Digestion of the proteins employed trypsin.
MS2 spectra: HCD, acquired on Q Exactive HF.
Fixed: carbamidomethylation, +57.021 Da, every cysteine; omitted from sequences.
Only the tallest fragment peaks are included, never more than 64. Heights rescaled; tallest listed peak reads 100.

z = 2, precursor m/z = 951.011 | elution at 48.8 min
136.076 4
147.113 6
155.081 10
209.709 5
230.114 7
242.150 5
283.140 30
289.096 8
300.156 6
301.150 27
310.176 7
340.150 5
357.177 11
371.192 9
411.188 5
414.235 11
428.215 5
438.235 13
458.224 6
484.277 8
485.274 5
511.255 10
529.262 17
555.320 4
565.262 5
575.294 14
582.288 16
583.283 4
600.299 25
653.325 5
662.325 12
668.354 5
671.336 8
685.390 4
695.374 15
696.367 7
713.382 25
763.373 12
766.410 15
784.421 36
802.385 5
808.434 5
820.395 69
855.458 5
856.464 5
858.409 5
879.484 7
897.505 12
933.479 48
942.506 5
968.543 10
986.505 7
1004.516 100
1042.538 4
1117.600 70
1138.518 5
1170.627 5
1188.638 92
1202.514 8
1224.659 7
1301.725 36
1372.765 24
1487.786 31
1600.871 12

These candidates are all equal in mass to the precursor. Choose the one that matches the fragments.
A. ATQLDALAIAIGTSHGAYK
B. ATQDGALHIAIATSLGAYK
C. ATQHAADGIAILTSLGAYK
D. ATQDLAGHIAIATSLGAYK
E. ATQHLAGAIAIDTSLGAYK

Selected: A, ATQLDALAIAIGTSHGAYK. b and y ions matched in the spectrum: 23 for A, 5 for B, 5 for C, 9 for D and 5 for E.

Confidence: high, 99%
Assigned peaks:
147.113: y1+
310.176: y2+
438.235: y4+
575.294: y5+
662.325: y6+
763.373: y7+
820.395: y8+
933.479: y9+
1004.516: y10+
1117.600: y11+
1188.638: y12+
1301.725: y13+
1372.765: y14+
1487.786: y15+
1600.871: y16+
301.150: b3+
414.235: b4+
529.262: b5+
600.299: b6+
713.382: b7+
784.421: b8+
897.505: b9+
968.543: b10+
802.385: y8-H2O+
986.505: y10-H2O+
1170.627: y12-H2O+
155.081: b2-H2O+
283.140: b3-H2O+
511.255: b5-H2O+
582.288: b6-H2O+
695.374: b7-H2O+
766.410: b8-H2O+
685.390: a7+
942.506: prec-NH3++
230.114: int TQ
242.150: int QL
300.156: int LDA
357.177: int QLD
371.192: int DALA
428.215: int QLDA
458.224: int TQLD
136.076: imm Y